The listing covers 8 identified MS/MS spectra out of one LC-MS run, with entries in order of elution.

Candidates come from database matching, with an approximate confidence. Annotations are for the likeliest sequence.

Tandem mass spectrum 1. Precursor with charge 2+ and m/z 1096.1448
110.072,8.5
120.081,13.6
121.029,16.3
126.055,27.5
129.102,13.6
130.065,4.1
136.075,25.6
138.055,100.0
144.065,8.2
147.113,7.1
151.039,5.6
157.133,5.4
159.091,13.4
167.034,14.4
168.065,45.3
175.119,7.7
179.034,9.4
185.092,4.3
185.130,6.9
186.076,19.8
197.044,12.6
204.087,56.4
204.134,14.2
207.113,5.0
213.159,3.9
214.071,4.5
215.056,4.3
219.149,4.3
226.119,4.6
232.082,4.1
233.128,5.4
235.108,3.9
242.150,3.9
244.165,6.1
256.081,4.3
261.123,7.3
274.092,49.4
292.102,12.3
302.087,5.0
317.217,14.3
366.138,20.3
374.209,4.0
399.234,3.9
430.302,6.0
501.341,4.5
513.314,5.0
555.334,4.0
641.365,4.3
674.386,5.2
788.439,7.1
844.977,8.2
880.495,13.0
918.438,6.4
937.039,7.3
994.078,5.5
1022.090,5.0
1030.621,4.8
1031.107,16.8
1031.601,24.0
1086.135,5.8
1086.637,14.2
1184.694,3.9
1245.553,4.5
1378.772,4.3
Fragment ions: 147.113 [y1 +K], 204.134 [y2 +G], 317.217 [y3 +L], 430.302 [y4 +L], 501.341 [y5 +A], 1030.621 [y19++], 399.234 [b3 +ELR], 555.334 [b4 +R], 788.439 [b14++], 844.977 [b15++ +L], 880.495 [b16++ +A], 937.039 [b17++ +L], 1022.090 [b19++ +LG], 129.102 [y1-H2O], 1086.135 [precursor-H2O++], 1086.637 [precursor-NH3++], 136.075 [Imm-Y]
Proposed peptide: ELRRPYTVAIAAYALALLGK with an M+2 precursor (confidence 90%)
PTMs: none
Protein match: Complement C3 (C3, Q2UVX4)
Order not shown by the fragments: L2-R3, P5-A14

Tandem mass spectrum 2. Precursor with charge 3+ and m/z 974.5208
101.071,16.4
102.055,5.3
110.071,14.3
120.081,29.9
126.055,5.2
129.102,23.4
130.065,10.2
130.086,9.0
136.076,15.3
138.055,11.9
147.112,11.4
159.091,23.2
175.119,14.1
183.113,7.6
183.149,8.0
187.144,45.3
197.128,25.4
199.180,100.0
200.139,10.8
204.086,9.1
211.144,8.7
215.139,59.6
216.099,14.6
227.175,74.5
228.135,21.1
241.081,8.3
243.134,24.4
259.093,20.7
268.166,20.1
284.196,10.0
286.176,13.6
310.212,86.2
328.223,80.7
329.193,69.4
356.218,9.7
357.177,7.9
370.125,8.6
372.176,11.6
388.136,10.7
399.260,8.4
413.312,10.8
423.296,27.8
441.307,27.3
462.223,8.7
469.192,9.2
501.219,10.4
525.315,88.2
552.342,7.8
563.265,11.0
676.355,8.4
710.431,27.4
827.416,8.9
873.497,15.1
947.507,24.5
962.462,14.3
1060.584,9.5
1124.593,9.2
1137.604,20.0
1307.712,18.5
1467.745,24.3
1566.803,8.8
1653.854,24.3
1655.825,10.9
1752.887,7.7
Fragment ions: 175.119 [y1 +R], 329.193 [y3 +PG], 525.315 [y5 +PV], 710.431 [y7 +GK], 873.497 [y8 +Y], 1137.604 [y10 +YT], 1307.712 [y12 +GL], 1467.745 [y13 +C[+57.0215]], 1566.803 [y14 +V], 1653.854 [y15 +S], 827.416 [y15++], 227.175 [b2 +II], 328.223 [b3 +T], 441.307 [b4 +I], 310.212 [b3-H2O], 423.296 [b4-H2O], 199.180 [a2], 413.312 [a4], 187.144 [int(IT-CO)], 197.128 [int(PV)], 200.139 [int(VQ-CO)], 215.139 [int(IT)], 228.135 [int(VQ)], 241.081 [int(EE-H2O)], 243.134 [int(LE)], 259.093 [int(EE)], 268.166 [int(VSV-H2O)], 286.176 [int(VSV)], 356.218 [int(ILE)], 357.177 [int(EVQ)], 370.125 [int(EEE-H2O)], 372.176 [int(LEE)], 388.136 [int(EEE)], 501.219 [int(LEEE)], 101.071 [Imm-Q], 102.055 [Imm-E], 136.076 [Imm-Y]
Proposed peptide: IITILEEEVQVSVC[+57.0215]GLYTYGKPVPGR with an M+1 precursor (confidence 90%)
PTMs: carbamidomethylation on C14
Protein match: Alpha-2-macroglobulin (A2M, Q7SIH1)
Order not shown by the fragments: L5-V11, G15-L16, Y17-T18, G20-K21, P22-V23, P24-G25

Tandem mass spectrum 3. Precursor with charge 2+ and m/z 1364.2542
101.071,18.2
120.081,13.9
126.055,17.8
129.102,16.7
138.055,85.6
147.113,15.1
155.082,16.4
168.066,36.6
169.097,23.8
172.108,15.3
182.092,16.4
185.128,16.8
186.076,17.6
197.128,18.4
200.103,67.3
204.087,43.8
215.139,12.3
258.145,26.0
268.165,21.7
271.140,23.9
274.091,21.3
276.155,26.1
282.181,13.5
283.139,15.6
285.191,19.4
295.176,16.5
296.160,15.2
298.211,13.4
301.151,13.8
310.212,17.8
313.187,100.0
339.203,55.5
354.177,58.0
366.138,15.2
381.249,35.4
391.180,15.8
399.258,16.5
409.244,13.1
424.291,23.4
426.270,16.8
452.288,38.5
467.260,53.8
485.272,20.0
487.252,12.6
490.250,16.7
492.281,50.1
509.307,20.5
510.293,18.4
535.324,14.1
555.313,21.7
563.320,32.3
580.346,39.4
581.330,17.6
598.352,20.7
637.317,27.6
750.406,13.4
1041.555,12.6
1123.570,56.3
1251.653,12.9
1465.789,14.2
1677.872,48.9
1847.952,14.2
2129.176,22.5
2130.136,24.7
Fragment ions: 147.113 [y1 +K], 276.155 [y2 +E], 391.180 [y3 +D], 490.250 [y4 +V], 637.317 [y5 +F], 750.406 [y6 +L], 1123.570 [y9 +PFE], 1251.653 [y10 +K], 1465.789 [y12 +LT], 1677.872 [y14 +PD], 200.103 [b2 +QA], 313.187 [b3 +L], 426.270 [b4 +L], 598.352 [b6 +TA], 129.102 [y1-H2O], 258.145 [y2-H2O], 182.092 [b2-H2O], 295.176 [b3-H2O], 296.160 [b3-NH3], 409.244 [b4-NH3], 509.307 [b5-H2O], 510.293 [b5-NH3], 580.346 [b6-H2O], 581.330 [b6-NH3], 101.071 [a1], 172.108 [a2], 285.191 [a3], 169.097 [int(AP)], 185.128 [int(AL)], 197.128 [int(LT-H2O)], 215.139 [int(LT)], 268.165 [int(GLP)], 282.181 [int(PAL)], 298.211 [int(ALL)], 339.203 [int(PALG)], 381.249 [int(LGLP)], 399.258 [int(ALLT)], 452.288 [int(PALGL)], 487.252 [int(PFEL)], 555.313 [int(PDLTK)], 120.081 [Imm-F]
Proposed peptide: QALLTAPALGLPDLTKPFELFVDEK with an M+1 precursor (confidence 99%)
PTMs: none
Order not shown by the fragments: Q1-A2, T5-A6, P7-L11, P12-D13, L14-T15, P17-E19

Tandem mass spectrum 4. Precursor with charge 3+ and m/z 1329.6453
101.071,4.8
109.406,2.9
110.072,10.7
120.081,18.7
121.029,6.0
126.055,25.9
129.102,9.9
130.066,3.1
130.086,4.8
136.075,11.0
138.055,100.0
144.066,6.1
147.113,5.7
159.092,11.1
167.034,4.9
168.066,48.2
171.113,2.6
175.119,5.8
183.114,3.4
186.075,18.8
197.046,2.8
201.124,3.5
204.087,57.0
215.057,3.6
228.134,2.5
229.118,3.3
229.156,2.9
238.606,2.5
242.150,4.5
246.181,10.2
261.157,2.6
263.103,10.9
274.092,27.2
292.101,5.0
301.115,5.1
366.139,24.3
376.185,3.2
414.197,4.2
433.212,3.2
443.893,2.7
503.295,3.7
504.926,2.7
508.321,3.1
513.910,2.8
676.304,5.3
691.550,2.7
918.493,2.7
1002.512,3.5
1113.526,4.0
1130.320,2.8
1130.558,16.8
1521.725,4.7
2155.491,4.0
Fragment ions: 175.119 [y1 +R], 503.295 [y4 +TIN], 1002.512 [y8], 1130.558 [y9 +Q], 1521.725 [y12 +YLD], 263.103 [b2 +FD], 376.185 [b3 +L], 433.212 [b4 +G], 676.304 [b6 +QD], 1113.526 [y9-NH3], 101.071 [Imm-Q], 110.072 [Imm-H], 120.081 [Imm-F], 136.075 [Imm-Y]
Proposed peptide: FDLGQDVIDFTGHALALYRTDDYLDQPC[+57.0215]LETINR with an M+2 precursor (confidence 90%)
PTMs: carbamidomethylation on C28
Protein match: Rab GDP dissociation inhibitor alpha (Gdi1, P50396)
Order not shown by the fragments: F1-D2, Q5-D6, V7-D22, Y23-D25, P27-E30, T31-N33

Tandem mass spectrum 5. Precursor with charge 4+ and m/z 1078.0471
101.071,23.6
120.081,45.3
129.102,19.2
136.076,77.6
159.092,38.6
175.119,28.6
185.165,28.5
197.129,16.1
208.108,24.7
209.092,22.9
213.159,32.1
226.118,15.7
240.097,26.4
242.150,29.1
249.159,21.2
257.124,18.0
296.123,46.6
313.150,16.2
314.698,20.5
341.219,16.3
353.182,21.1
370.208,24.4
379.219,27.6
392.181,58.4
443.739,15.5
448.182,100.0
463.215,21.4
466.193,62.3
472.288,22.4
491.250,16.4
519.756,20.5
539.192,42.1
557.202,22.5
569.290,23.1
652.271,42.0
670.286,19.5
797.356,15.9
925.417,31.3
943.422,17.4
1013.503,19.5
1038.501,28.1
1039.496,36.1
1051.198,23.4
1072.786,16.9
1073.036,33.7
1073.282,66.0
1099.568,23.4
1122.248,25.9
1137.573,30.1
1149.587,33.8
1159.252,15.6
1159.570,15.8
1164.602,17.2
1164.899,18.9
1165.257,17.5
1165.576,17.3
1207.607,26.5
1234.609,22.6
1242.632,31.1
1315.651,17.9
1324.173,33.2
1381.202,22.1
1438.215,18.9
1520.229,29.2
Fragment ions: 175.119 [y1 +R], 472.288 [y4 +PSL], 314.698 [y5++ +R], 379.219 [y6++ +E], 443.739 [y7++ +E], 1149.587 [y19++], 1242.632 [y20++ +W], 1324.173 [y21++ +Y], 1438.215 [y23++ +DI], 1013.503 [y24+++ +Y], 1051.198 [y25+++ +L], 1164.602 [y28+++ +QLV], 226.118 [b2 +QP], 313.150 [b3 +S], 943.422 [b8], 370.208 [y6-H2O++], 1315.651 [y21-NH3++], 208.108 [b2-H2O], 209.092 [b2-NH3], 296.123 [b3-NH3], 557.202 [b5-NH3], 670.286 [b6-NH3], 797.356 [b7-H2O], 925.417 [b8-H2O], 1038.501 [b9-H2O], 1039.496 [b9-NH3], 1137.573 [b10-H2O], 101.071 [a1], 1072.786 [precursor-H2O++++], 1073.036 [precursor-NH3++++], 185.165 [int(LV-CO)], 213.159 [int(LV)], 242.150 [int(LQ)], 257.124 [int(QQ)], 341.219 [int(QLV)], 392.181 [int(LYD)], 491.250 [int(VLYD)], 136.076 [Imm-Y], 159.092 [Imm-W], 1073.282 [precursor-NH3++++ M+1]
Proposed peptide: QPSC[+57.0215]TLQQLVLYDIYWTNEVEEQLRALEEERPSLR with an M+3 precursor (confidence 90%)
PTMs: carbamidomethylation on C4
Protein match: Ribonuclease inhibitor (Rnh1, Q91VI7)
Order not shown by the fragments: Q1-P2, C4-Q7, L9-V10, D13-I14, T17-E28, P32-L34

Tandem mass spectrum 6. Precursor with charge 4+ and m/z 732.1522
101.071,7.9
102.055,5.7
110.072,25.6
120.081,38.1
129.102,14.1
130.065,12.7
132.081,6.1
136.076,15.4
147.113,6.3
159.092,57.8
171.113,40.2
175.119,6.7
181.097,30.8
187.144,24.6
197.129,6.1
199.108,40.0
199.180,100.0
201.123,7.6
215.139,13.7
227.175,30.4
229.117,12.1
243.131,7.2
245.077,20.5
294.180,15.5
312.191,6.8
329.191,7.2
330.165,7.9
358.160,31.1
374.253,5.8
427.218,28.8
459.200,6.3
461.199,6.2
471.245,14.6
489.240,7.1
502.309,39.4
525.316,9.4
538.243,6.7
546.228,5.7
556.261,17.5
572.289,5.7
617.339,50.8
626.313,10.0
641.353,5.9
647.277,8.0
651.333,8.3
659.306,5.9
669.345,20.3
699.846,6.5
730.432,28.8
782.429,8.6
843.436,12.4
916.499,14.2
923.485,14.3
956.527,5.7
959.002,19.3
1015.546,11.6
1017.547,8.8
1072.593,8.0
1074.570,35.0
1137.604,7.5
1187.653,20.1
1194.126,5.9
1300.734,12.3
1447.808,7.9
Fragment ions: 147.113 [y1 +K], 374.253 [y3 +AR], 502.309 [y4 +Q], 617.339 [y5 +D], 916.499 [y7 +WL], 1017.547 [y8 +T], 1074.570 [y9 +G], 1187.653 [y10 +L], 1300.734 [y11 +L], 1447.808 [y12 +F], 923.485 [y16++], 959.002 [y17++ +A], 1015.546 [y18++ +L], 1194.126 [y21++ +DEL], 227.175 [b2 +LL], 782.429 [b7], 129.102 [y1-H2O], 199.180 [a2], 171.113 [int(LG)], 181.097 [int(PT-H2O)], 187.144 [int(TL-CO)], 197.129 [int(TL-H2O)], 199.108 [int(PT)], 201.123 [int(LD-CO)], 215.139 [int(TL)], 229.117 [int(LD)], 245.077 [int(DE)], 294.180 [int(LPT-H2O)], 312.191 [int(LPT)], 330.165 [int(TLD)], 358.160 [int(LDE)], 427.218 [int(PTLD)], 459.200 [int(SSHF)], 471.245 [int(LDEL)], 556.261 [int(PTLDE)], 669.345 [int(PTLDEL)], 101.071 [Imm-Q], 102.055 [Imm-E], 110.072 [Imm-H], 120.081 [Imm-F], 159.092 [Imm-W]
Proposed peptide: LLPTLDELLASSSHFLLGTWLDQARK with an M+1 precursor (confidence 99%)
PTMs: none
Protein match: Alpha-N-acetylglucosaminidase (Naglu, O88325)
Order not shown by the fragments: P3-L5, D6-E7, S11-H14, W20-L21, A24-R25

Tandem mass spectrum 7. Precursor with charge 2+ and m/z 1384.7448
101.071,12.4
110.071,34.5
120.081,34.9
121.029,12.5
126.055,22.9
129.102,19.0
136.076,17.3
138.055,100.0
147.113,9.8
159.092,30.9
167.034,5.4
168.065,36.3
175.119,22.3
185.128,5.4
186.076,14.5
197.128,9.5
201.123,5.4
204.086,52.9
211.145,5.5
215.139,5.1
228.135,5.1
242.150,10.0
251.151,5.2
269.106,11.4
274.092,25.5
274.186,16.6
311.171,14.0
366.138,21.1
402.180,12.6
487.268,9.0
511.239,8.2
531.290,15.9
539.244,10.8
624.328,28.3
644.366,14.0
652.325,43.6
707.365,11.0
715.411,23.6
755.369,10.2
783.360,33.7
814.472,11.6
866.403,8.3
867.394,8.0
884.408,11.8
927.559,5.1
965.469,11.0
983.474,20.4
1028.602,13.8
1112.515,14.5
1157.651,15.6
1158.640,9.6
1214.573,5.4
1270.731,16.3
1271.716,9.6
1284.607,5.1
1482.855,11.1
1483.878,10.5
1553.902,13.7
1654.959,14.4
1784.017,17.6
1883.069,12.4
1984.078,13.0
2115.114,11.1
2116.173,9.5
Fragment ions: 175.119 [y1 +R], 274.186 [y2 +V], 531.290 [y5 +GAE], 644.366 [y6 +L], 715.411 [y7 +A], 814.472 [y8 +V], 927.559 [y9 +L], 1028.602 [y10 +T], 1157.651 [y11 +E], 1270.731 [y12 +I], 1553.902 [y15 +AVL], 1654.959 [y16 +T], 1784.017 [y17 +E], 1883.069 [y18 +V], 185.128 [b2 +IA], 242.150 [b3 +G], 402.180 [b4 +C[+57.0215]], 652.325 [b6 +LH], 783.360 [b7 +M], 884.408 [b8 +T], 983.474 [b9 +V], 1112.515 [b10 +E], 1284.607 [b12 +TA], 866.403 [b8-H2O], 965.469 [b9-H2O], 624.328 [a6], 755.369 [a7], 110.071 [Imm-H]
Proposed peptide: IAGC[+57.0215]LHMTVETAVLIETLVALGAEVR with an M+2 precursor (confidence 99%)
PTMs: carbamidomethylation on C4
Order not shown by the fragments: I1-A2, L5-H6, V13-L14, G22-E24

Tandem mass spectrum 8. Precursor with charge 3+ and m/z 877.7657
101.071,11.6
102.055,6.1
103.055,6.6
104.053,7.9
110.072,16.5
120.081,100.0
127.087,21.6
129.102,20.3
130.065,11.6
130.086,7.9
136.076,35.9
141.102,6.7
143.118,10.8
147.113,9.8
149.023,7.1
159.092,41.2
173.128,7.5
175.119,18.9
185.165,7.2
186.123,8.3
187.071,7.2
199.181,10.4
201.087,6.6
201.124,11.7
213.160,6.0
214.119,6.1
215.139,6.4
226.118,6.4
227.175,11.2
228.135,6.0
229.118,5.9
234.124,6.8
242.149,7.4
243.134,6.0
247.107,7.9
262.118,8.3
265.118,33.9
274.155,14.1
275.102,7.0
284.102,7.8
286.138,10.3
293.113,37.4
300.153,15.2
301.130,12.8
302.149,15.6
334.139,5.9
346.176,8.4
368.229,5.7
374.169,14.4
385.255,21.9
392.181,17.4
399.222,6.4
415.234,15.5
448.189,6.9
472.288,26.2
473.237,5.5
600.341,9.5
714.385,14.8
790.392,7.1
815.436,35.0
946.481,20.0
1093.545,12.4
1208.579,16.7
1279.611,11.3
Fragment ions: 175.119 [y1 +R], 385.255 [y3 +PL], 472.288 [y4 +S], 600.341 [y5 +Q], 714.385 [y6 +N], 815.436 [y7 +T], 946.481 [y8 +M], 1093.545 [y9 +F], 1208.579 [y10 +D], 1279.611 [y11 +A], 293.113 [b2 +EY], 392.181 [b3 +V], 790.392 [b7], 368.229 [y3-NH3], 228.135 [y4-NH3++], 275.102 [b2-H2O], 374.169 [b3-H2O], 473.237 [b4-H2O], 102.055 [a1], 265.118 [a2], 187.071 [int(GE)], 199.181 [int(LI-CO)], 215.139 [int(EL-CO)], 227.175 [int(LI)], 234.124 [int(NF-CO)], 243.134 [int(EL)], 262.118 [int(NF)], 286.138 [int(VGE)], 300.153 [int(GEL)], 301.130 [int(WN)], 334.139 [int(FAD)], 399.222 [int(VGEL)], 101.071 [Imm-Q], 104.053 [Imm-M], 120.081 [Imm-F], 136.076 [Imm-Y], 159.092 [Imm-W]
Proposed peptide: EYVVGELIWNFADFMTNQSPLR with an M+2 precursor (confidence 98%)
PTMs: none
Protein match: Beta-glucuronidase (Gusb, P12265)
Order not shown by the fragments: E1-Y2, V4-L7, I8-F11, P20-L21

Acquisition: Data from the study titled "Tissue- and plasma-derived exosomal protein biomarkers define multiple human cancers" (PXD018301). Species listed for the study: Homo sapiens and Mus musculus. Exosomes from conditioned media were isolated by sequential centrifugation and 100,000 xg ultracentrifugation; proteins were reduced, alkylated, and digested with LysC/trypsin, desalted on C18, and analysed by nano-LC-MS/MS on Q Exactive instruments. The sample: strain: Pan02 (pancreatic cancer cell line); material: exosomes from cell culture supernatant; extract: sequential ultracentrifugation, tryptic digest. The digesting enzyme was trypsin. Fragmentation was carried out by HCD.